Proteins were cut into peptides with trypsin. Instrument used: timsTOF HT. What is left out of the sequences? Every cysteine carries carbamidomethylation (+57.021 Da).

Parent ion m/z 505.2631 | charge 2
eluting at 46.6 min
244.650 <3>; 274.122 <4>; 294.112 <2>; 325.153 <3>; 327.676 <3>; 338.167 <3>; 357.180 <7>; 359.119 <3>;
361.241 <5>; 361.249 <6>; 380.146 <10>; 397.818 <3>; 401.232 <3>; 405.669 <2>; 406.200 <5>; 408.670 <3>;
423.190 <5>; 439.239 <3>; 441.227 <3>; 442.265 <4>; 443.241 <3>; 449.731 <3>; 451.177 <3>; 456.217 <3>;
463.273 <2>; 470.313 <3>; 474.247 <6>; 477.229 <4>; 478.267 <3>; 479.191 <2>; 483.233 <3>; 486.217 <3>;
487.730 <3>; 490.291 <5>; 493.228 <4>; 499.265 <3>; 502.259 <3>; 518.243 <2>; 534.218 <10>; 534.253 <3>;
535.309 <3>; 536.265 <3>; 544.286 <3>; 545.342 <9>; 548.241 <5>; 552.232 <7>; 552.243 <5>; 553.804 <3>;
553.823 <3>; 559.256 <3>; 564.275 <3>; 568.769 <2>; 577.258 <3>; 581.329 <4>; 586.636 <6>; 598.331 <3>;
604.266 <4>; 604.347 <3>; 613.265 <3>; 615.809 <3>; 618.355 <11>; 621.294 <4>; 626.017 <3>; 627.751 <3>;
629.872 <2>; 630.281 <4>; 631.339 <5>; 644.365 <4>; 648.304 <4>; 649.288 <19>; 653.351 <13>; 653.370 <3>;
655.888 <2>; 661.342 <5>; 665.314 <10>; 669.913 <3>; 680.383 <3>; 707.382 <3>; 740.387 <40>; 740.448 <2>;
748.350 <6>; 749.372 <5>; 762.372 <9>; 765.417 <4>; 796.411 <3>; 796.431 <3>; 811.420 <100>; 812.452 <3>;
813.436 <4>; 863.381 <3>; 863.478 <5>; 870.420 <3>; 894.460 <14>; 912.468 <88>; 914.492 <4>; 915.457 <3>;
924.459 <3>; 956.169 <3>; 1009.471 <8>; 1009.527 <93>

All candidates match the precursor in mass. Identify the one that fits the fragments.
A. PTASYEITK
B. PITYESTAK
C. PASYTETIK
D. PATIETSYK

A

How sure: 0.99
What each peak is:
811.420 → y7+
1009.527 → parent+
912.468 → y8+
740.387 → y6+
649.288 → b6+
894.460 → y8-H2O+
653.351 → y5+
380.146 → int(SYE)
762.372 → b7+
357.180 → b4+
423.190 → int(TASY)
406.200 → int(YEI)
361.241 → y3+
490.291 → y4+
621.294 → a6+